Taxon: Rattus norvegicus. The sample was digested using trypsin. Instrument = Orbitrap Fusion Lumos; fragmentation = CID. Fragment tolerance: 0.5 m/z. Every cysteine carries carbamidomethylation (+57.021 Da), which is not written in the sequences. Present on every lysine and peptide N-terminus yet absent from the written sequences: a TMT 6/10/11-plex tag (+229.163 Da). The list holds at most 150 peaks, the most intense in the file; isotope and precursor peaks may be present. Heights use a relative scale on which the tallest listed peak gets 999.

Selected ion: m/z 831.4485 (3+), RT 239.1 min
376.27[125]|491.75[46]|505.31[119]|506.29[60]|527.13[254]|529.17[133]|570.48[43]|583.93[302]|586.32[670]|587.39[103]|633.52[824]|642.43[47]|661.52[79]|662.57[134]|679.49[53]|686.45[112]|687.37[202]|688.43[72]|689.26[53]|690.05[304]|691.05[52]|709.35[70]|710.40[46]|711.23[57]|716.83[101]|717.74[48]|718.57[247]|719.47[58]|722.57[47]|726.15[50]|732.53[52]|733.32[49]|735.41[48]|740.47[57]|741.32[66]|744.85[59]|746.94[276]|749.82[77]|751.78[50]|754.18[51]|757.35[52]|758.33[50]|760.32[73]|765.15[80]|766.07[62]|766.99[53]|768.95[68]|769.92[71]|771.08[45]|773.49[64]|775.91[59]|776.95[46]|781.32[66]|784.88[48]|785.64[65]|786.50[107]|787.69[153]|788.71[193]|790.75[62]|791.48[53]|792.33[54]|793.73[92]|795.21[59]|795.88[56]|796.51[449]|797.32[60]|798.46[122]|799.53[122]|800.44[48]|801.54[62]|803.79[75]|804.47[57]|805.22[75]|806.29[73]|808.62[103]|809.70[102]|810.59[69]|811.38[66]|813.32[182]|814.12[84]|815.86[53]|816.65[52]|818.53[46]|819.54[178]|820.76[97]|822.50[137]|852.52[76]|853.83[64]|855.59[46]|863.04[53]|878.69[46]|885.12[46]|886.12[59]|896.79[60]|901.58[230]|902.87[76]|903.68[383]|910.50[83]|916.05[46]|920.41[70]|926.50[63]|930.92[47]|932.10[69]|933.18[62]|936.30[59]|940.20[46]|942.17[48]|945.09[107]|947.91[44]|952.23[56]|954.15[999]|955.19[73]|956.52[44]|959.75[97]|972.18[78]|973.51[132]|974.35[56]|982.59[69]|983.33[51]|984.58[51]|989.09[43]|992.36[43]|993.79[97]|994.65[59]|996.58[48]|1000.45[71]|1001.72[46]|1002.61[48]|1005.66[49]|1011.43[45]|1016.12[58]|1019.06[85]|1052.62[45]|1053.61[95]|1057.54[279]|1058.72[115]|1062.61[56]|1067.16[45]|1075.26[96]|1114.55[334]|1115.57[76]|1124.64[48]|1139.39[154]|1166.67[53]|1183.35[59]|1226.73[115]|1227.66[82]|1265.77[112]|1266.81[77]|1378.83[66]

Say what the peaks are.
- y5, 586.32
- y6, 687.37
- y7, 786.50
- y8, 901.58
- y9, 1000.45
- y10, 1057.54
- y11, 1114.55
- b4, 741.32
- b8, 1053.61
- b9, 1166.67
- b9^2+, 583.93
- b10, 1265.77
- b10^2+, 633.52
- b11, 1378.83
- b11^2+, 690.05
- b12^2+, 718.57
- b14^2+, 796.51
- b16^2+, 903.68
- b17^2+, 954.15
- b14-H2O^2+, 787.69
- b17-H2O^2+, 945.09
- b18-H2O^2+, 973.51
- y4 or y10^2+, 529.17
- b13^2+ or y15-H2O^2+, 746.94
- y5 M+1, 587.39
- y6 M+1, 688.43
- y10 M+1, 1058.72
- y11 M+1, 1115.57
- b10 M+1, 1266.81

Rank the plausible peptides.
YQGYIGAALVLGGVDVTGPHLY - 99%

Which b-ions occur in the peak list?
b4, b8, b9, b10, b11, b12, b14, b16 and b17.